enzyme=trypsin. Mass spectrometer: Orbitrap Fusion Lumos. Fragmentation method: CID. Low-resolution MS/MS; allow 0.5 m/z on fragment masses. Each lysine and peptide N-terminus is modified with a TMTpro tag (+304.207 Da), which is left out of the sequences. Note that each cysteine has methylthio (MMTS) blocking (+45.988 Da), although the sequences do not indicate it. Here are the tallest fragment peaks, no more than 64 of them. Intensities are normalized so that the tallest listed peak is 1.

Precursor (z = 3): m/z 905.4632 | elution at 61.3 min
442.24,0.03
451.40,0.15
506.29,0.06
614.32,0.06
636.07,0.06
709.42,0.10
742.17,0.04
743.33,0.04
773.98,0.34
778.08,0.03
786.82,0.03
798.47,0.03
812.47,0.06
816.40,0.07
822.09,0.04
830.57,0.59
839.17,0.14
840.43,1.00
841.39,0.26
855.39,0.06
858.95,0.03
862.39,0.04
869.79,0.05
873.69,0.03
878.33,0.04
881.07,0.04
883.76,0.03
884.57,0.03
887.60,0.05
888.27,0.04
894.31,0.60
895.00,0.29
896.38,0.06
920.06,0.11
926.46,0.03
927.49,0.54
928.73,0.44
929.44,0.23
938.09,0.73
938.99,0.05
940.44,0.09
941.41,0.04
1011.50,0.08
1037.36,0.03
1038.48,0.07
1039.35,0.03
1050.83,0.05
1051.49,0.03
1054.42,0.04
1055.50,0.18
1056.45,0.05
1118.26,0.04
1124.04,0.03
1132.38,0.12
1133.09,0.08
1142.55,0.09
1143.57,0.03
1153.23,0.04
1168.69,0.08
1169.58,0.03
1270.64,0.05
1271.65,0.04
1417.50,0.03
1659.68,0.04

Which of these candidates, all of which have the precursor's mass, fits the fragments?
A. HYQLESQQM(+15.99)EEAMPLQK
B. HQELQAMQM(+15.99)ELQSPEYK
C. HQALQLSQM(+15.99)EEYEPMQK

B, that is, HQELQAMQM(+15.99)ELQSPEYK.

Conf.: almost certain
Explained peaks: y1 = 451.40; y2 = 614.32; y3 = 743.33; y4 = 840.43; y5 = 927.49; y6 = 1055.50; y7 = 1168.69; y10++ = 786.82; b1 = 442.24; b4 = 812.47; b5 = 940.44; b6 = 1011.50; b6++ = 506.29; b7 = 1142.55; b8 = 1270.64; b9++ = 709.42; b10++ = 773.98; b11 = 1659.68; b11++ = 830.57; b12++ = 894.31; b13++ = 938.09; b16++ = 1132.38; y6-NH3 = 1038.48; b13-NH3++ or b13-H2O++ = 929.44; y4 M+1 = 841.39; b5 M+1 = 941.41; y6-NH3 M+1 = 1039.35; y6 M+1 = 1056.45; b7 M+1 = 1143.57; y7 M+1 = 1169.58; b8 M+1 = 1271.65